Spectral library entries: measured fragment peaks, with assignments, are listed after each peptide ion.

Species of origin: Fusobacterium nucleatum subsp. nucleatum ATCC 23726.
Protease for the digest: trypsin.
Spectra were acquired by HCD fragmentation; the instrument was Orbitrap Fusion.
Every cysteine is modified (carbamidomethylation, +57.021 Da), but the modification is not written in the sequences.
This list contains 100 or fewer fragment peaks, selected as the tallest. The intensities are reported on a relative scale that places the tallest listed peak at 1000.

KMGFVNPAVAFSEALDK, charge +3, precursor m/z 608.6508
147.1129|137 y1
159.0918|107
159.1129|46
169.0608|91
169.0972|56 internal PA
171.1130|34 internal AV
173.4541|94
185.1650|32
186.0874|154
191.1181|70 internal AF-CO
197.1288|24
201.0872|23 internal EA
207.1131|26 internal FS-CO
212.1033|47 internal NP
214.1190|32 internal VN
215.1393|29
217.0820|91 internal SE
217.0970|22 internal FS-H2O
218.1504|53
219.1130|34 internal AF
226.1189|31
235.1080|41 internal FS
243.1342|34
244.0931|42
244.1290|23 y2-H2O
262.1401|214 y2
268.1656|32 internal PAV
270.1089|54 internal SEA-H2O
288.1194|175 internal SEA
288.1364|28 internal AFS-H2O
297.1927|28
298.1041|76
300.1564|35 internal ALD
302.1141|25
304.1655|22 internal GFV
306.1451|21 internal AFS
315.1305|122
317.2187|132
336.1383|46 internal MGF
339.1753|73 b6++
346.1407|37 internal FSE-H2O
364.1509|41 internal FSE
365.1832|42
375.2243|149 y3
376.1871|29
383.1933|115
387.7028|91 b7++
400.7102|34
401.2058|28 internal SEAL
409.2235|42
411.1880|41
416.2876|70
417.1783|64
418.2089|23 internal GFVN
435.1882|104 internal AFSE
446.2619|225 y4
454.2301|24
464.2336|116 b4
478.2302|23
488.2154|48
502.2697|21
506.2254|70
516.2324|54
530.2650|34
547.3286|92
548.2723|27
557.2923|34 y5-H2O
561.2496|23
563.3016|163 b5
575.3041|87 y5
584.3196|23
587.2853|27
603.3516|33
605.2944|31
632.3234|36
642.3082|80
649.3453|22 a6
657.8441|48
660.3188|306 b6-NH3
662.3360|327 y6
676.3708|136
677.3453|1000 b6
686.3346|23
703.3607|47
789.4556|226
809.4055|311 y7
817.4373|37 a8
825.4292|24
828.4106|30 b8-NH3
831.4606|57
833.4072|24
835.4061|26
845.4352|353 b8
880.4427|352 y8
902.5385|112
944.5023|64 b9
979.5101|256 y9
1015.5400|42 b10
1031.5819|62
1093.5710|27
Probability: 99%

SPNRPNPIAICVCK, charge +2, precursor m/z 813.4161
136.0756|133
147.1128|298 y1
173.1283|104
173.4516|166
175.1190|94
183.1129|45
183.1492|49 internal PI-CO
185.1649|142
201.1235|108
204.1344|97
211.1441|37 internal PI
212.1030|124 internal PN
213.1597|105
216.0981|42
217.1371|205
223.1443|41
228.1342|95
229.1183|60
232.1114|109 internal CV-CO
239.1142|46
242.1500|106
243.1340|64
245.1322|44
249.1601|157
254.1500|43
260.1066|211 internal CV
260.1966|47
262.1401|61
271.1227|53
272.1066|78
274.1222|65 internal IC
277.1551|100
282.1812|57 internal PIA
289.1332|159 y2-H2O
290.0804|50
290.1173|93 y2-NH3
307.1438|1000 y2
314.1714|57
319.1618|55
342.2032|42
345.1592|65 internal AIC
373.1905|54 b7-H2O++
373.2811|47
382.1963|201 b7++
388.1978|48
406.2122|213 y3
411.2248|44
420.1366|54 internal CVC
424.2208|60
424.7408|316
438.2097|43 b4-NH3
438.7384|122 b8++
442.2302|175
450.2192|41
455.2368|158 b4
460.2594|61
465.2514|57 b9-H2O++
465.7466|50 b9-NH3++
474.2567|420 b9++
501.3393|41
514.3101|41
528.7692|69
530.7998|51 b10++
555.3115|87
564.2626|51
565.3110|61
566.2433|375 y4
610.8124|52 b11++
638.3422|48
663.3292|55
666.3329|282 b6
679.3270|152 y5
698.4196|155
750.3657|134 y6
776.4158|38
780.4180|73
794.3679|238
804.9086|46 parent-NH3++
848.4733|246 a8
876.4689|259 b8
905.4587|78
919.5105|176 a9
947.5062|615 b9
960.4957|72 y8
1030.5773|257
1032.5946|544 a10
1043.5667|40 b10-NH3
1060.5891|534 b10
1129.6101|194
1149.5851|41
1150.5743|42
1171.5940|89 y10
1176.6273|40
1192.6222|133 a11
1220.6198|224 b11
1291.6930|607 a12
1319.6886|217 b12
1451.7241|84 a13
1479.7178|47 b13
1497.7277|56
Probability: 99%

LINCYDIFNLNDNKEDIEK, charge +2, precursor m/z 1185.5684
157.1336|113
173.4481|343
173.4577|424
175.1191|365
183.1492|125
187.1442|112
197.1288|106
199.1807|769 a2
200.1397|126
201.1237|220
204.1347|115
215.1393|210
226.1187|136
227.1758|552 b2
228.1345|220
229.1184|185
235.1076|121
240.1347|147
243.1342|135
244.0930|145
247.0865|103
258.1454|470 y2-H2O
260.1974|148
262.1194|125
267.1095|104
275.0813|804
276.1559|257 y2
296.1074|116
322.1881|155
324.1017|121
325.1874|120
333.1926|120
341.2188|484 b3
347.1350|125
358.2458|212
363.1420|135
381.1520|260
388.1659|112 internal INC
389.2406|204 y3
410.2414|147
421.1187|119
438.1452|253 internal NCY
439.1290|413 internal CYD
451.2303|147
471.1883|109
486.2585|115 y4-H2O
504.2675|295 y4
508.2519|173
524.2159|114
525.3137|102
536.1462|185
538.3030|130
553.1722|625 internal NCYD
615.2984|217 y5-H2O
621.2368|103
633.3112|254 y5
649.2300|109
666.2541|207
723.3190|122
735.4520|209
761.4053|178 y6
762.3176|113 b6-NH3
779.3447|246 b6
829.3777|208
836.4763|437
855.3326|148
871.4797|124
875.4473|329 y7
883.4050|215
892.9758|135
894.5099|146
924.4874|133
931.5732|117
953.9430|123
956.5536|130
958.4276|107
985.5228|113
990.4719|216 y8
993.4161|162
1027.5880|122
1090.4891|148
1104.5187|390 y9
1112.5646|155
1114.5132|118
1165.5582|115
1203.5662|120
1212.6721|142
1217.6049|191 y10
1298.6064|159
1299.6118|205
1314.5808|1000
1331.6459|280 y11
1426.6859|121
1461.6852|127 y12-NH3
1462.7018|132
1478.7144|397 y12
1488.6827|205
1591.7971|122 y13
1673.9127|121
1706.8392|117 y14
Probability: 99%

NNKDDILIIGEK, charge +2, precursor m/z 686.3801
120.0808|79
129.1023|893 y1-H2O
130.0863|300 y1-NH3
136.0758|300
143.1181|62
147.1129|631 y1
171.1131|69
173.1286|230
173.4540|141
175.1192|66
184.0719|263
185.1650|1000
186.1239|63
187.0716|133
195.0402|118
199.1807|112
201.0872|63
201.1237|239
209.0924|140
212.0668|254 b2-NH3
213.1600|243
215.1394|71
223.1080|558
226.1189|248
227.1757|143
229.0934|163 b2
229.1185|91
234.1452|135
236.1036|83
240.1346|103
244.1295|67
247.1079|124
249.1600|80
251.1031|246
258.1089|328
258.1453|234 y2-H2O
265.1188|88
276.1559|134 y2
295.1406|92
300.1559|128 internal IGE
306.1091|73
310.1767|288
315.1675|65 y3-H2O
320.1245|226
323.1357|251
333.1774|954 y3
338.1352|174
340.1619|119 b3-NH3
341.1458|67
342.2029|172 internal DIL
343.1985|104
344.1458|325 internal DDI
348.1884|153
360.1924|263
369.1407|72
371.1930|114
376.2198|146
413.2405|64 internal IIGE
423.2607|127
438.1628|88
446.2617|819 y4
455.1893|164 b4-NH3
455.2875|87 internal DILI
457.2301|347 internal DDIL
504.2786|160
524.3090|66
534.3104|63
553.1893|85
559.3456|339 y5
570.2162|120 b5-NH3
570.3141|201
572.3348|136 y10++
577.3267|62
585.3250|92
587.2432|84 b5
614.3265|61
615.3115|165
632.3371|183
669.3567|94
672.4299|351 y6
677.8658|123 parent-NH3++
683.2999|67 b6-NH3
698.4085|123
700.3260|120 b6
785.5138|207 y7
791.4268|215
796.3862|131 b7-NH3
813.4111|184 b7
856.4532|70
874.4600|64
890.4944|219
900.5406|253 y8
909.4692|86 b8-NH3
926.4958|92 b8
1003.5786|118
1009.4949|99
1015.5676|529 y9
1094.5736|85
1143.6611|155 y10
1159.5579|77
Probability: 99%

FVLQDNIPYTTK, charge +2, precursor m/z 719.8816
129.1024|163 y1-H2O
130.0864|109 y1-NH3
131.1180|56
136.0758|46 Y immonium
147.1129|189 y1
159.0919|31
173.4548|58
185.1652|55
187.1444|49
201.1237|42
213.1601|34
215.1394|74
218.1504|32
219.1496|646 a2
225.1237|35
230.0775|52
233.1290|116
240.1348|56
242.1504|110
244.0932|46
247.1446|380 b2
248.1610|90 y2
258.1454|165
260.1071|29
261.1239|173
275.1721|76
276.1561|82
322.1559|36
327.1672|27
331.1986|29 y3-H2O
341.1099|45
343.1619|52 internal DNI
345.1776|31
349.2090|201 y3
357.1777|49 internal LQD
358.1368|65 internal QDN
360.2288|27 b3
362.1720|123 internal PYT
374.2087|46 internal IPY
389.2405|57
395.6787|25
395.7092|24
406.2126|72
409.1722|33
426.1986|75
426.2360|24
435.1996|82
443.2262|33
444.2430|37
445.2093|61
453.2103|26
454.1944|51
463.2198|53 internal PYTT
471.2208|67 internal LQDN
477.2501|96
489.2178|39
498.2232|196
512.2206|141
512.2722|62 y4
531.2680|35 y9-H2O++
539.2834|27
554.7654|49
556.3095|28
564.2422|90
568.7630|64
576.3184|29
584.3047|46
591.3152|105 y5-H2O
597.2654|25
609.3259|1000 y5
647.3564|35
649.3542|61
653.8158|25
677.3273|175
698.3121|26
722.4105|62 y6
748.4033|36
762.4175|113
773.3851|40
790.4117|371
836.4525|79 y7
849.4514|48
868.3640|31
886.3748|101
920.4897|73
951.4806|203 y8
963.5278|48
995.4391|28
1019.5568|39
1022.5336|176
1023.4323|60
1050.5273|258
1062.5138|88 y9-NH3
1076.6116|25
1079.5387|70 y9
1135.6161|126
1163.6134|49
1192.6216|75 y10
1264.6595|44 a11
1292.6571|43 b11
Probability: 99%

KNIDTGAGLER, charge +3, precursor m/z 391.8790
110.0714|197
112.0870|115 R-NH3 immonium
115.0867|80
116.0707|94
120.0809|91
129.0660|63
129.1024|568
130.0864|155
136.0759|100
141.1023|118
143.1180|222
144.0769|42
147.1130|175
149.0235|94
149.1712|42
149.1766|45
154.0613|42
155.0817|63
155.1181|87
157.1086|66 y1-H2O
158.0926|192 y1-NH3
169.0975|51
171.0766|42
171.1130|88
172.0719|42
173.0922|117
173.1287|170
173.4565|57
175.1192|1000 y1
183.1130|95
185.0923|64
186.1238|40
195.0767|71
197.1287|68
200.1397|210
201.0872|66
201.1237|93
204.1345|62
208.1084|40
209.0925|42
211.1081|71
215.1394|116
221.6429|57
225.1712|46
226.1190|115 b2-NH3
228.1344|56
243.1336|44
243.1460|55 b2
248.6525|83
251.1149|45
259.1405|231
269.1249|219
276.1671|366
286.1516|89 y2-H2O
287.1355|116 y2-NH3
291.6778|41
300.6829|164
301.1301|58
304.1621|273 y2
317.2188|48
322.5229|85
329.1938|51
339.2036|106 b3-NH3
340.1621|75
345.8577|55
356.2304|87 b3
357.1887|322
357.2255|242
362.2179|46
371.2408|148
375.2357|331
382.2093|42
396.1350|43
399.2350|50 y3-H2O
412.7411|121
417.2463|87 y3
421.7463|169
442.2776|76
457.2409|57 y4-NH3
470.2723|54
471.2584|82 b4
474.2676|528 y4
476.2820|208
488.7846|42
500.2832|44
528.2778|76 y5-NH3
545.3054|122 y5
553.3050|54
554.2949|44 b5-H2O
565.3161|39
571.3203|146
577.3307|106
583.3297|102
598.3929|54
599.3154|148
602.3264|91 y6
611.3162|56 b6-H2O
629.3257|48 b6
654.3903|70
682.3514|66 b7-H2O
Probability: 99%